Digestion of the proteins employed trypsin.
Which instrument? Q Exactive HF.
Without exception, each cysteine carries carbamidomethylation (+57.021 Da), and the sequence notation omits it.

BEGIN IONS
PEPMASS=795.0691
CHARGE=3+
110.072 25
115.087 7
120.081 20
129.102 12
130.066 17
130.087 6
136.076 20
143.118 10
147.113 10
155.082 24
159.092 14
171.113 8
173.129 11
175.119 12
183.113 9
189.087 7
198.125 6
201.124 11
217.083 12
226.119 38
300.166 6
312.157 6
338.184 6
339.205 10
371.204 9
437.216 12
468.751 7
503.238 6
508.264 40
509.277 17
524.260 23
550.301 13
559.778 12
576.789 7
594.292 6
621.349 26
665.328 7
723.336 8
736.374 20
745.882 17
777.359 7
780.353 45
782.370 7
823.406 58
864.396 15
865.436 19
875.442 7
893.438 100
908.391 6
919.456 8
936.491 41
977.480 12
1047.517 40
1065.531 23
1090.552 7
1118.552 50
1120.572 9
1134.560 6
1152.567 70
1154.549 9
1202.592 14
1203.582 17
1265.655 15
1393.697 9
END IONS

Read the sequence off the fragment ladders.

Given a precursor m/z of 795.0691 and a charge of 3+, the neutral mass equals 2382.185 Da.

Here is the y series, read from the C-terminus and starting from water plus a proton (19.018):
y1 147.113: +128.095 = K
y2 300.166: +153.053 = H(+15.99)
y3 371.204: +71.038 = A
y4 508.264: +137.060 = H
y5 621.349: +113.085 = L/I
y6 736.374: +115.025 = D
y7 823.406: +87.032 = S
y8 936.491: +113.085 = L/I
y9 1065.531: +129.040 = E
y10 1152.567: +87.036 = S
y11 1265.655: +113.088 = L/I
y? 1393.697: +128.042 = a mass that would fit Q, or A + G
Going from the last y ion to the whole peptide (MH+): 989.50 = unidentified residues

The b ladder begins at 1.007 (a proton) and is read from the N-terminus:
b2 171.113: +170.106 = a mass that would fit A + V, or G + L/I
b4 437.216: +266.103 = a mass that would fit E + H
b5 550.301: +113.085 = L/I
b6 665.328: +115.027 = D
b7 780.353: +115.025 = D
b8 893.438: +113.085 = L/I
b10 1047.517: +154.079 = a mass that would fit G + P
b11 1118.552: +71.035 = A

Given the precursor mass, the b ion at 893.438 and the y ion at 1393.697 break bonds that are 97.07 apart: P
Given the precursor mass, the b ion at 1047.517 and the y ion at 1393.697 break bonds that are 57.01 apart: G

Together the steps give [gap 170.106][gap 266.103]LDDLPGALSELSDLHAH(+15.99)K, with each open stretch written as its mass. Mass does not tell L from I, so L stands for either.

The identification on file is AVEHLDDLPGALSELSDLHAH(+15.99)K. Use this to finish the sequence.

Gap 170.106 -> AV (170.106)
Gap 266.103 -> EH (266.102)
Peptide mass: 2382.182 Da (calculated).

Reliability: highly likely, 90%
Peaks accounted for:
mz,ion
110.072,H immonium
129.102,y(1)-H2O
130.087,y(1)-NH3
143.118,a(2)
147.113,y(1)
155.082,int PG
171.113,b(2)
173.129,int LS-CO
183.113,int LS-H2O
189.087,int SE-CO
201.124,int LS
217.083,int SE
226.119,int PGA
300.166,y(2)
339.205,int LPGA
371.204,y(3)
437.216,b(4)
468.751,y(8)++
508.264,y(4)
524.260,b(10)++
550.301,b(5)
559.778,b(11)++
576.789,y(10)++
621.349,y(5)
665.328,b(6)
736.374,y(6)
745.882,y(14)++
780.353,b(7)
823.406,y(7)
893.438,b(8)
919.456,y(8)-NH3
936.491,y(8)
1047.517,b(10)
1065.531,y(9)
1090.552,a(11)
1118.552,b(11)
1134.560,y(10)-H2O
1152.567,y(10)
1265.655,y(11)
1393.697,y(13)